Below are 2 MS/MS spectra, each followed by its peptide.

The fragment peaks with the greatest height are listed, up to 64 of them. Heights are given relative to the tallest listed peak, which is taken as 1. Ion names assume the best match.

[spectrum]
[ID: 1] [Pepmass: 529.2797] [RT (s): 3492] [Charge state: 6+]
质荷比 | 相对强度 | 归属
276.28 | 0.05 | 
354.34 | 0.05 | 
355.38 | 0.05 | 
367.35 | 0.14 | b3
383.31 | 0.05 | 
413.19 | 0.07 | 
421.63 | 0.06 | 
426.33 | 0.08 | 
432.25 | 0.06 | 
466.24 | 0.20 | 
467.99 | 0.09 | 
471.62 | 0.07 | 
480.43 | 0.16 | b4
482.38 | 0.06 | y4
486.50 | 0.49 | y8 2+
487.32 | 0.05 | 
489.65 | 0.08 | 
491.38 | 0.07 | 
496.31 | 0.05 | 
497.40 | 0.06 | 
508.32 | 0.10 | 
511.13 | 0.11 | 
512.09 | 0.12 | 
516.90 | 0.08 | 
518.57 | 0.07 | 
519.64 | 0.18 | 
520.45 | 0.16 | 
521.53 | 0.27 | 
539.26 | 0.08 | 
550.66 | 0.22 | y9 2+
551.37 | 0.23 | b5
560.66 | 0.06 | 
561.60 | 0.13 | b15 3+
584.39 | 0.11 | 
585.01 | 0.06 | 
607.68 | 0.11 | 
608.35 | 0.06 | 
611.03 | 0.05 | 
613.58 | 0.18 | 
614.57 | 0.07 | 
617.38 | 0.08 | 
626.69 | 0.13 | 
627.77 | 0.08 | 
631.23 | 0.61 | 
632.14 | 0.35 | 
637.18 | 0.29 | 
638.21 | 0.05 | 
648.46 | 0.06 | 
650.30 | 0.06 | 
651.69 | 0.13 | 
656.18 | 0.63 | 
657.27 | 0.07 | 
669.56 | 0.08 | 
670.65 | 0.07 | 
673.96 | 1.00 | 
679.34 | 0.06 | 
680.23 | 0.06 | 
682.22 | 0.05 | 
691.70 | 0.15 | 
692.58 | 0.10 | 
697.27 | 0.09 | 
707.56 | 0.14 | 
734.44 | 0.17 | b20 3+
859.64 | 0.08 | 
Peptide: RPLLAVATHVHFDHSGGLYQFDQVAVHR
ID confidence: 90%

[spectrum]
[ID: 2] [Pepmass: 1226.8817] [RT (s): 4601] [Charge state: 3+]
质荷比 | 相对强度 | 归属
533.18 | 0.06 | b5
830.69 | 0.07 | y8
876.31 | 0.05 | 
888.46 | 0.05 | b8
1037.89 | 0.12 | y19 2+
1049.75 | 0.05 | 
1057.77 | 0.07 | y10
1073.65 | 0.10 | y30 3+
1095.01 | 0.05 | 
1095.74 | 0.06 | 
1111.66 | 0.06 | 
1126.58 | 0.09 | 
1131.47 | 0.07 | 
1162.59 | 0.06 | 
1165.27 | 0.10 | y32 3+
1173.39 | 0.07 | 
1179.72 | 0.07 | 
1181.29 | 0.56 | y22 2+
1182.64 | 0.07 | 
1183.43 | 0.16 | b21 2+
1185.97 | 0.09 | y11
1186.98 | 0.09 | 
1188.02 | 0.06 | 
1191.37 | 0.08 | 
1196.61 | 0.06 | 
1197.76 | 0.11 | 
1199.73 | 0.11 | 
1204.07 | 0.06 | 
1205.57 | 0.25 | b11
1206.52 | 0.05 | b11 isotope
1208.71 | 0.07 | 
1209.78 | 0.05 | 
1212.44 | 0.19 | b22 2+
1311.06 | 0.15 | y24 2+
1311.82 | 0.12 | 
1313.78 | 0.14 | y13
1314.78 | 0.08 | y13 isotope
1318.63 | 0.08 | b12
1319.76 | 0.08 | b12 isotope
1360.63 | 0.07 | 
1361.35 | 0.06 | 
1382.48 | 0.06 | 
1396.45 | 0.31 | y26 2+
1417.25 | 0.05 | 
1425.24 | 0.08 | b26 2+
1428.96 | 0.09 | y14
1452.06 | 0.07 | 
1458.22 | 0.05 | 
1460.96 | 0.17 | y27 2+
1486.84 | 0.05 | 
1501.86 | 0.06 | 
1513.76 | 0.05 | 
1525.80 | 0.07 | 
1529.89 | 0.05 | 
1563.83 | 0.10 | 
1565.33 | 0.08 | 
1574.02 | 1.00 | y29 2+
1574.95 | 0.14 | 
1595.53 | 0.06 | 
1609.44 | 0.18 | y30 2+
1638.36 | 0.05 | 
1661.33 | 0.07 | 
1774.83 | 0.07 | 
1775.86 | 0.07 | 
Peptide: DADC(cam)APEEAVM(ox)IGDDC(cam)RDDVDGAQNIGMLGILVK
ID confidence: 90%

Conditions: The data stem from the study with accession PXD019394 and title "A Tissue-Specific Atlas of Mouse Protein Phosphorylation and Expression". The biological source of the sample is Mus musculus. Recorded for this sample: run type: fraction series; material: brain; extract: whole proteome, in-gel tryptic digest; fraction: 10. Proteins were digested with trypsin. Spectra were recorded on LTQ Orbitrap using CID fragmentation. Low-resolution MS/MS; allow 0.5 m/z on fragment masses.